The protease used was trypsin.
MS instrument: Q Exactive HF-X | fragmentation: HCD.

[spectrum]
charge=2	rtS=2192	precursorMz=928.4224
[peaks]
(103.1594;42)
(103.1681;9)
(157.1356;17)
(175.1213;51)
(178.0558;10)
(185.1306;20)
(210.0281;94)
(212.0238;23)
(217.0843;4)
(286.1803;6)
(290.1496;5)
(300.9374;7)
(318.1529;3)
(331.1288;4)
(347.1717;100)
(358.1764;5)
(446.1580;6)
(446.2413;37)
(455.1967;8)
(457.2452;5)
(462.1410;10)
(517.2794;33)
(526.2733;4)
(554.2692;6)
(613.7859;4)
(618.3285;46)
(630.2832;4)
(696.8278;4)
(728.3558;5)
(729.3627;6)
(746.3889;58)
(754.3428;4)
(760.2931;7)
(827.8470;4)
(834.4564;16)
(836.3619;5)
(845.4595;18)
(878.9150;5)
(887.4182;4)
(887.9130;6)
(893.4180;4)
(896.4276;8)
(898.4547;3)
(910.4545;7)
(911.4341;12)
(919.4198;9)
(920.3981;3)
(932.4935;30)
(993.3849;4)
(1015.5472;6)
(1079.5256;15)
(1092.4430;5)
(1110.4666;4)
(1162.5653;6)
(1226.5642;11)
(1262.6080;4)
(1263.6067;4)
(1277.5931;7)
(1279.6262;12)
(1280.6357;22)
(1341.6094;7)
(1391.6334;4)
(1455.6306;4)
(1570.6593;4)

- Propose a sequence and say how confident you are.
  ALTDNDM[+15.9949]M[+15.9949]SVQTAVGDR (confidence 0.99)

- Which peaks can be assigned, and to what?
  175.1213 -> y_1 | 290.1496 -> y_2 | 347.1717 -> y_3 | 446.2413 -> y_4 | 517.2794 -> y_5 | 618.3285 -> y_6 | 746.3889 -> y_7 | 845.4595 -> y_8 | 932.4935 -> y_9 | 1079.5256 -> y_10 | 1226.5642 -> y_11 | 613.7859 -> y_11^2 | 1455.6306 -> y_13 | 1570.6593 -> y_14 | 836.3619 -> y_15^2 | 185.1306 -> b_2 | 286.1803 -> b_3 | 630.2832 -> b_6 | 1110.4666 -> b_10 | 729.3627 -> y_7-NH3 | 1162.5653 -> y_11-CH4SO | 1277.5931 -> y_12-CH4SO | 1391.6334 -> y_13-CH4SO | 827.8470 -> y_15-NH3^2 | 760.2931 -> b_7-NH3 | 993.3849 -> b_9-H2O | 1092.4430 -> b_10-H2O | 157.1356 -> a_2 | 896.4276 -> parent-CH4SO^2 | 919.4198 -> parent-H2O^2 | 217.0843 -> int. TD | 331.1288 -> int. TDN | 446.1580 -> int. TDND

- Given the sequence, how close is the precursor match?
  +11.6 ppm, based on a calculated m/z of 928.4117.

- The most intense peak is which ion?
  At m/z 347.1717: y_3, corresponding to the last 3 residues (GDR), charge 1+.